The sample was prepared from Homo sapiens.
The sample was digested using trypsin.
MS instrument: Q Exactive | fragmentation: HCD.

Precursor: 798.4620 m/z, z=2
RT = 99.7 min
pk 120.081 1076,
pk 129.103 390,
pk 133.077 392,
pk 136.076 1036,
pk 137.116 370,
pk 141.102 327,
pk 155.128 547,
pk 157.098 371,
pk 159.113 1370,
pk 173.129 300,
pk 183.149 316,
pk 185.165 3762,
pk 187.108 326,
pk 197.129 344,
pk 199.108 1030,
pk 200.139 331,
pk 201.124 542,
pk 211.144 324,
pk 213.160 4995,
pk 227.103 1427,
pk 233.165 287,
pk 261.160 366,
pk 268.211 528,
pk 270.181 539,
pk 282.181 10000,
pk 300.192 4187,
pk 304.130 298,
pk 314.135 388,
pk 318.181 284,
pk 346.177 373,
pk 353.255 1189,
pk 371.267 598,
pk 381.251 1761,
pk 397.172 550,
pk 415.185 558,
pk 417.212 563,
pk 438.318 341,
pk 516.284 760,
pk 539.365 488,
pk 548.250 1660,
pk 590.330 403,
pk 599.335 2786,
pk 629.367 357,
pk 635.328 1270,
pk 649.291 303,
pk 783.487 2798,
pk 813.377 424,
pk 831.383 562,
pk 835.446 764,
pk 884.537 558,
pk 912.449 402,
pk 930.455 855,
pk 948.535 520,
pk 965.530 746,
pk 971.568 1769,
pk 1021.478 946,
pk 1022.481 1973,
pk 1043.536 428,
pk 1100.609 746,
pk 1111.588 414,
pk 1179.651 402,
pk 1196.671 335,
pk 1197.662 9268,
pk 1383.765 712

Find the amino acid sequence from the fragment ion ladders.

Charge 2+ and m/z 798.4620 put the neutral mass of the precursor at 1594.909 Da.

y series, read from the C-terminus, starting from water plus a proton (19.018):
y1 155.128: +136.110 = K(+8.01)
y2 268.211: +113.083 = L/I
y4 438.318: +170.107 = maybe A + V, or G + L/I; order not shown
y5 539.365: +101.047 = T
y7 783.487: +244.122 = maybe F + P, or L/I + M; order not shown
y8 884.537: +101.050 = T
y9 971.568: +87.031 = S
y10 1100.609: +129.041 = E
y11 1197.662: +97.053 = P
y13 1383.765: +186.103 = maybe S + V; order not shown
From: last y ion; to: whole peptide (MH+); difference: 212.15 = maybe L/I + V; order not shown

b series, read from the N-terminus, beginning at a proton (1.007):
b2 213.160: +212.153 = maybe L/I + V; order not shown
b3 300.192: +87.032 = S

Across the two ladders, b 300.192 to the complement of y 1197.662: 99.07 = V

That gives [212.153]SVPEST[244.122]T[170.107]LK[Label:13C(6)15N(2)]; these steps do not settle the rest. Read L as L or I.

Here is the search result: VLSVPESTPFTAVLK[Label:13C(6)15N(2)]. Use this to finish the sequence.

Gap 212.153 -> VL (212.152)
Gap 244.122 -> PF (244.121)
Gap 170.107 -> AV (170.106)
Peptide mass: 1594.906 Da (calculated).

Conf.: very high
What each peak is: 155.128 -> y1+; 268.211 -> y2+; 438.318 -> y4+; 539.365 -> y5+; 783.487 -> y7+; 884.537 -> y8+; 971.568 -> y9+; 1100.609 -> y10+; 1197.662 -> y11+; 599.335 -> y11++; 1383.765 -> y13+; 213.160 -> b2+; 300.192 -> b3+; 137.116 -> y1-H2O+; 1179.651 -> y11-H2O+; 590.330 -> y11-H2O++; 282.181 -> b3-H2O+; 381.251 -> b4-H2O+; 185.165 -> a2+; 159.113 -> int SV-CO; 173.129 -> int LS-CO; 187.108 -> int SV; 197.129 -> int VP; 199.108 -> int TP; 201.124 -> int LS; 227.103 -> int PE; 314.135 -> int PES; 346.177 -> int TPF; 415.185 -> int PEST; 417.212 -> int PFTA; 516.284 -> int PFTAV; 629.367 -> int PFTAVL; 120.081 -> imm F